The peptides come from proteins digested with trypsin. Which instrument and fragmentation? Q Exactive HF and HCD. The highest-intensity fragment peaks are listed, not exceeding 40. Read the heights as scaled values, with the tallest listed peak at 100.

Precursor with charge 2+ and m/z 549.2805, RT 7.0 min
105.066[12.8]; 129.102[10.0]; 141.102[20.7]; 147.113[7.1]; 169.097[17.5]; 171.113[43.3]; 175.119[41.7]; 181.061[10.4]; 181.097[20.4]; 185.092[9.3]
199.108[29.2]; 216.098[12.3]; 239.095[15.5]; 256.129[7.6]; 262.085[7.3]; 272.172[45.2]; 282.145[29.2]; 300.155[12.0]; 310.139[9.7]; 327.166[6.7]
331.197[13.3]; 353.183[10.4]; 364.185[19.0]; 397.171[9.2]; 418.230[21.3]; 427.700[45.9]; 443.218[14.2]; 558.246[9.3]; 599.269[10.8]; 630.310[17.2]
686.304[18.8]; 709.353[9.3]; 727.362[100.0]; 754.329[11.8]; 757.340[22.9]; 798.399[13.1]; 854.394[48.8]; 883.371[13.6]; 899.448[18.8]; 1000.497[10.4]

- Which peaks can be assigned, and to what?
  y1 147.113, y3 331.197, y4 418.230, y6 630.310, y7 727.362, y7^2 364.185, y8 798.399, y9 899.448, y10 1000.497, b2 199.108, b3 300.155, y1-H2O 129.102, y7-H2O 709.353, b2-H2O 181.097, b3-H2O 282.145, b4-H2O 353.183, a2 171.113, internal AP-CO 141.102, internal AP 169.097, internal SP 185.092, internal PPD 310.139, internal PPDS 397.171

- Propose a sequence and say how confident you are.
  PTTAPPDSPSK - 0.99

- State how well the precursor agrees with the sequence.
  The deviation from the calculated m/z of 549.2773 is +5.8 ppm.

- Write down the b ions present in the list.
  b2 and b3.

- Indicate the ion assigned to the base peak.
  m/z 727.362: y7, the last 7 residues (PPDSPSK), charge 1+.

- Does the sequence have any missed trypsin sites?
  None were missed.